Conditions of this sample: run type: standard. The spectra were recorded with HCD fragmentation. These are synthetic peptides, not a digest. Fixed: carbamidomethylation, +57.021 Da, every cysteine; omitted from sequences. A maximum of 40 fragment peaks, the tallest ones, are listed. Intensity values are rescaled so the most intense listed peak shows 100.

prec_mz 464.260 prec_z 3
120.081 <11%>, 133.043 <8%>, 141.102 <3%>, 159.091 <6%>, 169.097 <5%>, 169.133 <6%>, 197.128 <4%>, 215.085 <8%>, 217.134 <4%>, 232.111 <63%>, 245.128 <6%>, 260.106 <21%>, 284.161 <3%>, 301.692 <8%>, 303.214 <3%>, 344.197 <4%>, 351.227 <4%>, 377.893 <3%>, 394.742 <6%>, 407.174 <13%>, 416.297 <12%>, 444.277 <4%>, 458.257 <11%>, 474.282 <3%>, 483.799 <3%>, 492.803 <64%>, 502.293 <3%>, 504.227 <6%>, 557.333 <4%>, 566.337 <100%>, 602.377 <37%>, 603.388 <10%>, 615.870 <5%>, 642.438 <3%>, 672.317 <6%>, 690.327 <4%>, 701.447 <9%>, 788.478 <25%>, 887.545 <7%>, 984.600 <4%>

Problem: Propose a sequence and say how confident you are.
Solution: CVFPVSVWLRK (99%)

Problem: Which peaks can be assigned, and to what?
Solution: 303.214: y(2)+, 416.297: y(3)+, 602.377: y(4)+, 301.692: y(4)++, 701.447: y(5)+, 351.227: y(5)++, 788.478: y(6)+, 394.742: y(6)++, 887.545: y(7)+, 444.277: y(7)++, 984.600: y(8)+, 492.803: y(8)++, 566.337: y(9)++, 377.893: y(9)+++, 615.870: y(10)++, 260.106: b(2)+, 407.174: b(3)+, 504.227: b(4)+, 690.327: b(6)+, 483.799: y(8)-H2O++, 557.333: y(9)-H2O++, 672.317: b(6)-H2O+, 133.043: a(1)+, 232.111: a(2)+, 458.257: prec-H2O+++, 169.133: int(PV-CO), 197.128: int(PV), 217.134: int(FP-CO), 245.128: int(FP), 284.161: int(PVS), 344.197: int(VFP), 120.081: F immonium, 159.091: W immonium